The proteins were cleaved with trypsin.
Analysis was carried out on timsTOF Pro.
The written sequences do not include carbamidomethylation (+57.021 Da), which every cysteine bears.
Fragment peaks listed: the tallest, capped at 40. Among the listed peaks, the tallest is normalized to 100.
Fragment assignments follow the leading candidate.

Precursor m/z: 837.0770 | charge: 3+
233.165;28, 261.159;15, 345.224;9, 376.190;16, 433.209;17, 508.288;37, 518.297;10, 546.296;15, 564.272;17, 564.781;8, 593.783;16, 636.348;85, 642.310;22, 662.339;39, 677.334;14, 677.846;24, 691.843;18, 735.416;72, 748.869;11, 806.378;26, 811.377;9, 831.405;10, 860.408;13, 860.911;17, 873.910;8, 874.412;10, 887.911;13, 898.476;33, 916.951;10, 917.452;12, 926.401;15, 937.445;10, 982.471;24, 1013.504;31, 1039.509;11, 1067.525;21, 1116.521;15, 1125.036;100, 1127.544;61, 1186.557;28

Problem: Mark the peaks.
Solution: 345.22 = y3 +AVR; 508.29 = y4 +Y; 636.35 = y5 +Q; 735.42 = y6 +V; 898.48 = y7 +Y; 1013.50 = y8 +D; 1127.54 = y9 +N; 662.34 = y11(2+) +PV; 860.41 = y15(2+); 916.95 = y16(2+) +I; 982.47 = y17(2+) +M; 1067.53 = y19(2+) +GL; 1125.04 = y20(2+) +D; 261.16 = b2 +FI; 376.19 = b3 +D; 433.21 = b4 +G; 546.30 = b5 +L; 677.33 = b6 +M; 1186.56 = b11; 593.78 = b11(2+); 642.31 = b12(2+) +P; 691.84 = b13(2+) +V; 748.87 = b14(2+) +N; 806.38 = b15(2+) +D; 887.91 = b16(2+) +Y; 937.45 = b17(2+) +V; 1116.52 = y20-17(2+); 233.17 = a2; 518.30 = a5; 831.41 = p-17(3+); 860.91 = y15(2+) iso1; 917.45 = y16(2+) iso1

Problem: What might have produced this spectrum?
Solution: FIDGLMIHSGDPVNDYVQYAVR (prob. 0.99)

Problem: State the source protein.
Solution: 40S ribosomal protein S3 (B3G4T1), residues 154 to 175.

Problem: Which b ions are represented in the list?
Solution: b2, b3, b4, b5, b6, b11, b12, b13, b14, b15, b16 and b17.

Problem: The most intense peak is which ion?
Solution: The ion observed at m/z 1125.036 is y20(2+). It represents the last 20 residues (DGLMIHSGDPVNDYVQYAVR), charge 2+.